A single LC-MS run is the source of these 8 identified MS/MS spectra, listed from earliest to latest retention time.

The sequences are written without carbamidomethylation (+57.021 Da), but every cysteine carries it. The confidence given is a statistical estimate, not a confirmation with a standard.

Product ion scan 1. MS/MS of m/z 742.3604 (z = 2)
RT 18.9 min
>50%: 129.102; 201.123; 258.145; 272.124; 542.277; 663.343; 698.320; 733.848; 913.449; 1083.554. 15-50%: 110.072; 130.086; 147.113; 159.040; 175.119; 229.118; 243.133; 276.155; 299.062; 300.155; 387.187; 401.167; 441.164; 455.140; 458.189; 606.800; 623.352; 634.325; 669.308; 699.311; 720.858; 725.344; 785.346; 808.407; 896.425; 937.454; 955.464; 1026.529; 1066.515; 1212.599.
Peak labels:
147.113  y1 +K
276.155  y2 +E
913.449  y7
1026.529  y8 +L
1083.554  y9 +G
542.277  y9^2+
1212.599  y10 +E
606.800  y10^2+
663.343  y11^2+ +L
159.040  b1 +[+43.0058]-D
272.124  b2 +L
401.167  b3 +E
458.189  b4 +G
669.308  b11^2+
129.102  y1-H2O
130.086  y1-NH3
258.145  y2-H2O
387.187  y3-H2O
808.407  y6-H2O
896.425  y7-NH3
733.848  precursor-NH3^2+
201.123  int. LS
243.133  int. LE
300.155  int. LEG
110.072  immonium H
Candidate peptides:
  [+43.0058]-DLEGLSQRHEEK, probability 99%
Chemical formula: C60H98N20O24
Error: -0.0 ppm
From protein: Myosin-9 (MYH9, P35579)

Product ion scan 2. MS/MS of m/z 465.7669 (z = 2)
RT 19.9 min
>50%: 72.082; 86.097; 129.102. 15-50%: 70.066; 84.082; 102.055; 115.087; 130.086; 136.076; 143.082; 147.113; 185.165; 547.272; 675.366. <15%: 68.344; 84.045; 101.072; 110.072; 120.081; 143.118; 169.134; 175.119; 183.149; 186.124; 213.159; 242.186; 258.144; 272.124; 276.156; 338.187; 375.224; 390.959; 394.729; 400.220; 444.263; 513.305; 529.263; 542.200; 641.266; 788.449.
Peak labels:
147.113  y1 +K
276.156  y2 +E
375.224  y3 +V
547.272  y5 +GD
675.366  y6 +K
338.187  y6^2+
788.449  y7 +L
394.729  y7^2+
143.082  b1 +[+43.0058]-V
129.102  y1-H2O
130.086  y1-NH3
258.144  y2-H2O
529.263  y5-H2O
115.087  a1
186.124  int. KG
242.186  int. LK
272.124  int. GDV
400.220  int. KGDV
72.082  immonium V
84.045  immonium E-H2O
84.082  immonium K-NH3
86.097  immonium L/I
102.055  immonium E
Candidate peptides:
  [+43.0058]-VLKGDVEK, probability 99%
Chemical formula: C40H71N11O14
Error: +1.1 ppm
From protein: Actin-related protein 2 (ACTR2, P61160)

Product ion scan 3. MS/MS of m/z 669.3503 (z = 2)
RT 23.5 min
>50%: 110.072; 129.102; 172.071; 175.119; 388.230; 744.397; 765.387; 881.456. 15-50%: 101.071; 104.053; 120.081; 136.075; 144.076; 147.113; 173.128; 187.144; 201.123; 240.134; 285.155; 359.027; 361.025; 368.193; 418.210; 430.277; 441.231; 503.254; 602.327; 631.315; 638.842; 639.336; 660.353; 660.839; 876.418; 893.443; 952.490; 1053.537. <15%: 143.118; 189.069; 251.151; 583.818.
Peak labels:
175.119  y1 +R
388.230  y3 +VN
503.254  y4 +D
631.315  y5 +Q
744.397  y6 +L
881.456  y7 +H
441.231  y7^2+
952.490  y8 +A
1053.537  y9 +T
583.818  y10^2+ +L
172.071  b1 +[+43.0058]-Q
285.155  b2 +L
368.193  b3-H2O
144.076  a1
660.839  precursor-NH3^2+
251.151  int. HL
101.071  immonium Q
110.072  immonium H
Candidate peptides:
  [+43.0058]-QLTAHLQDVNR, probability 99%
Chemical formula: C55H92N20O19
Error: +1.0 ppm
From protein: Dynactin subunit 1 (DCTN1, Q14203)

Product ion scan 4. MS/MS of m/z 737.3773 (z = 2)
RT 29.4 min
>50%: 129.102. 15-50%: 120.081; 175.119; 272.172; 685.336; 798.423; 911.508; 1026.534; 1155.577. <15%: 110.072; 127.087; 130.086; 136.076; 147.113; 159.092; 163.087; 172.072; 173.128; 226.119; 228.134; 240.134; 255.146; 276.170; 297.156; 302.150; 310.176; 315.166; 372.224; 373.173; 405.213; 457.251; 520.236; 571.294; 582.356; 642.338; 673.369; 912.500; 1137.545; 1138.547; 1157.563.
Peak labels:
175.119  y1 +R
272.172  y2 +P
457.251  y4 +GQ
571.294  y5 +N
685.336  y6 +N
798.423  y7 +L
911.508  y8 +L
1026.534  y9 +D
1155.577  y10 +E
642.338  y11^2+ +K
255.146  y2-NH3
1138.547  y10-NH3
302.150  b2-NH3
163.087  a1
172.072  int. NG
226.119  int. QP
228.134  int. LN
373.173  int. KED
120.081  immonium F
Candidate peptides:
  [+43.0058]-FKEDLLNNGQPR, probability 99%
Chemical formula: C63H100N20O21
Error: +1.9 ppm
From protein: Palladin (PALLD, Q8WX93)

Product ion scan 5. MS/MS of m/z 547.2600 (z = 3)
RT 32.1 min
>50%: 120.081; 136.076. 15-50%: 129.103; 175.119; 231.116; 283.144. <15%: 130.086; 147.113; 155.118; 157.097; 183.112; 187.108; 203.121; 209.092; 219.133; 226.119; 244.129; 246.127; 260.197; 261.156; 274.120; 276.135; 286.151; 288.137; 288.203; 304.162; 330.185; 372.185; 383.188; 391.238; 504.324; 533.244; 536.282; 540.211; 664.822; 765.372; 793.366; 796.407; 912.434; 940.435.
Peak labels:
147.113  y1 +K
261.156  y2 +N
536.282  y4 +FQ
664.822  y10^2+
940.435  b7
129.103  y1-H2O
130.086  y1-NH3
244.129  y2-NH3
372.185  y3-NH3
283.144  a2
912.434  a7
276.135  int. FQ
533.244  int. FDRN
120.081  immonium F
136.076  immonium Y
Candidate peptides:
  FYFDRNPYFQNK as its M+1 isotope, probability 90%
Chemical formula: C79H103N19O20
From protein: Testis-specific Y-encoded-like protein 5 (TSPYL5, Q86VY4)

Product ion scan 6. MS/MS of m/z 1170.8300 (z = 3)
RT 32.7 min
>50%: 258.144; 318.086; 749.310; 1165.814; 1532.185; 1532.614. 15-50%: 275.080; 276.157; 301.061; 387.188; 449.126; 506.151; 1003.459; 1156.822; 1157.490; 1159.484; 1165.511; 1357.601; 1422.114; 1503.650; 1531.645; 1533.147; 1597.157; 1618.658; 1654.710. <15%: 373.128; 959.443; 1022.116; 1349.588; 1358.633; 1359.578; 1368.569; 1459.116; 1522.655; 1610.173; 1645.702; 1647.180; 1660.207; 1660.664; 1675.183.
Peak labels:
276.157  y2 +EK
749.310  y6
959.443  y8 +PL
1358.633  y11 +GWR
1003.459  y17^2+
1531.645  y26^2+
1597.157  y27^2+ +M
318.086  b2 +[+43.0058]-CN
449.126  b3 +M
506.151  b4 +G
258.144  y2-H2O
387.188  y3-H2O
1522.655  y26-H2O^2+
1645.702  y28-NH3^2+
301.061  b2-NH3
Candidate peptides:
  [+43.0058]-CNMGYEYSERGDAVCTESGWRPLPSCEEK, probability 90%
Chemical formula: C144H216N42O53S4
Error: +8.6 ppm
From protein: Complement factor H (CFH, P08603)

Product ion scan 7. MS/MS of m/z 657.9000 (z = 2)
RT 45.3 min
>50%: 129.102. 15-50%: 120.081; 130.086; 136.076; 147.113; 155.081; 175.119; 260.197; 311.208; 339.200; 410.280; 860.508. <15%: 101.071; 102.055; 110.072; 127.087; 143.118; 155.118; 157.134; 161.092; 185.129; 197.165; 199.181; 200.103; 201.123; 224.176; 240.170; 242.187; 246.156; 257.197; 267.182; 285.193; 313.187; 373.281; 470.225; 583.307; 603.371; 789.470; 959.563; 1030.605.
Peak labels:
147.113  y1 +K
260.197  y2 +L
373.281  y3 +I
603.371  y5 +TE
789.470  y7 +SV
860.508  y8 +A
1030.605  y10 +AV
285.193  b2 +[+43.0058]-KL
129.102  y1-H2O
130.086  y1-NH3
242.187  y2-H2O
267.182  b2-H2O
339.200  b3-NH3
257.197  a2
102.055  immonium E
Candidate peptides:
  [+43.0058]-KLAVASVTEILK, probability 90%
Chemical formula: C59H107N15O18
Error: -4.9 ppm
From protein: DnaJ homolog subfamily C member 13 (DNAJC13, O75165)

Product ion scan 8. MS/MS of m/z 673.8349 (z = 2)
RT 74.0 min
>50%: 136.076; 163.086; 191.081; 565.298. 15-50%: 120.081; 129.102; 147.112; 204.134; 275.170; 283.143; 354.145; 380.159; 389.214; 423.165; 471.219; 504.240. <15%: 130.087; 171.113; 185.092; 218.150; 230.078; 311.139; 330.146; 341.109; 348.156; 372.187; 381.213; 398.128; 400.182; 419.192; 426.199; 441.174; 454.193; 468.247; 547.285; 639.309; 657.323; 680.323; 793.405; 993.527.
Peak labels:
147.112  y1 +K
218.150  y2 +A
381.213  y3 +Y
468.247  y4 +S
565.298  y5 +P
680.323  y6 +D
793.405  y7 +L
993.527  y9 +SL
191.081  b1 +[+43.0058]-F
354.145  b2 +Y
441.174  b3 +S
129.102  y1-H2O
130.087  y1-NH3
547.285  y5-H2O
423.165  b3-H2O
163.086  a1
185.092  int. PS
330.146  int. PSY-H2O
348.156  int. PSY
419.192  int. PSYA
120.081  immonium F
136.076  immonium Y
Candidate peptides:
  [+43.0058]-FYSLLDPSYAK, probability 99%
Chemical formula: C64H91N13O19
Error: -0.1 ppm
From protein: Dolichyl-diphosphooligosaccharide--protein glycosyltransferase subunit STT3A (STT3A, P46977)

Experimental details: The sample was sourced from Homo sapiens. Enzyme used for proteolysis: trypsin. Fragmentation was carried out by HCD.